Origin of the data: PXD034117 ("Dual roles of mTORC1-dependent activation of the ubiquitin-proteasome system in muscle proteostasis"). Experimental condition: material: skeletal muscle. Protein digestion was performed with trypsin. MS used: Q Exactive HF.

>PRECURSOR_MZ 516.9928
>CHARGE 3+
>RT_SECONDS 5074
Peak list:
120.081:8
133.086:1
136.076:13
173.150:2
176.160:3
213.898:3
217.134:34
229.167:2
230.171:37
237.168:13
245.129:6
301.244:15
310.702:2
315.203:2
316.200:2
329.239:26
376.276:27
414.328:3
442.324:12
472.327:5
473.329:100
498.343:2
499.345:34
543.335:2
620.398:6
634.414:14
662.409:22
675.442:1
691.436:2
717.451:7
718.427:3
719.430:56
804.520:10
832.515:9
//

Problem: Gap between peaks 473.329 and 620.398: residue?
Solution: The gap comes to 147.069. The residue that fits is phenylalanine (F), residue mass 147.068.

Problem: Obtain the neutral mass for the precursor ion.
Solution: First m/z − 1.00728, then × 3: 1547.957 Da.

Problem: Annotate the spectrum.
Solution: 376.276 is y1, 473.329 is y2, 237.168 is y2²⁺, 620.398 is y3, 310.702 is y3²⁺, 717.451 is y4, 329.239 is b1, 442.324 is b2, 499.345 is b3, 662.409 is b4, 719.430 is b5, 832.515 is b6, 301.244 is a1, 414.328 is a2, 634.414 is a4, 691.436 is a5, 804.520 is a6, 217.134 is int PF-CO, 245.129 is int PF, 120.081 is imm F, 136.076 is imm Y, 230.171 is tag ion

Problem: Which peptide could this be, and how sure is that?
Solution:
#1 [TMT6plex]-VIGYGLPFPK[TMT6plex] 0.99